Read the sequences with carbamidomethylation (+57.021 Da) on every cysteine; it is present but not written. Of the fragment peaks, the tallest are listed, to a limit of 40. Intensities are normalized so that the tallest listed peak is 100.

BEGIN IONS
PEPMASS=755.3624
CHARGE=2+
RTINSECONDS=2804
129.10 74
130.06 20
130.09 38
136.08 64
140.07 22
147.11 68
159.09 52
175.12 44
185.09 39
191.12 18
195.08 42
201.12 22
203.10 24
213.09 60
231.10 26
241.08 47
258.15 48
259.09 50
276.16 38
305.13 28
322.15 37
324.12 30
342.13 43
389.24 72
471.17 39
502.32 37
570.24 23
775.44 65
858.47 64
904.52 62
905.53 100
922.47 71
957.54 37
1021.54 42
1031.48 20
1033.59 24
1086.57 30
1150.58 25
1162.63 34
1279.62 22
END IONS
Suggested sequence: ETEEVM[+15.9949]SWILEK (confidence 0.99)
PTMs: oxidation on M6; Chemical formula: C66H104N14O24S; Monoisotopic mass: 1508.7069 Da; Error: +2.2 ppm; Intensity explained: 63%; Bond coverage: 9 of 11; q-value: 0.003; Peptide ends: one end was not made by the enzyme
Fragment annotation: 147.11: y_1, 276.16: y_2, 389.24: y_3, 502.32: y_4, 775.44: y_6, 922.47: y_7, 1021.54: y_8, 1150.58: y_9, 1279.62: y_10, 231.10: b_2, 129.10: y_1-H2O, 130.09: y_1-NH3, 258.15: y_2-H2O, 858.47: y_7-CH4SO, 957.54: y_8-CH4SO, 213.09: b_2-H2O, 342.13: b_3-H2O, 471.17: b_4-H2O, 570.24: b_5-H2O, 203.10: a_2, 241.08: int EE-H2O, 259.09: int EE, 159.09: imm. W

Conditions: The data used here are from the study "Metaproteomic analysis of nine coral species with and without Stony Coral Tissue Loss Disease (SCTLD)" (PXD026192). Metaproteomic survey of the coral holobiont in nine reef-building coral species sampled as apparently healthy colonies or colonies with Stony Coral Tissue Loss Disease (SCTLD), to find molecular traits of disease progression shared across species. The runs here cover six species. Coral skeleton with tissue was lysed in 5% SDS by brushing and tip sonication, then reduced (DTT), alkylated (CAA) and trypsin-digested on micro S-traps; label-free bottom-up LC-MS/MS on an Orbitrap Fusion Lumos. Experimental condition: organism: Dichocoenia stokesii; material: coral nubbin (tissue with skeleton). Digestion: trypsin. The instrument in this experiment was Orbitrap Fusion Lumos.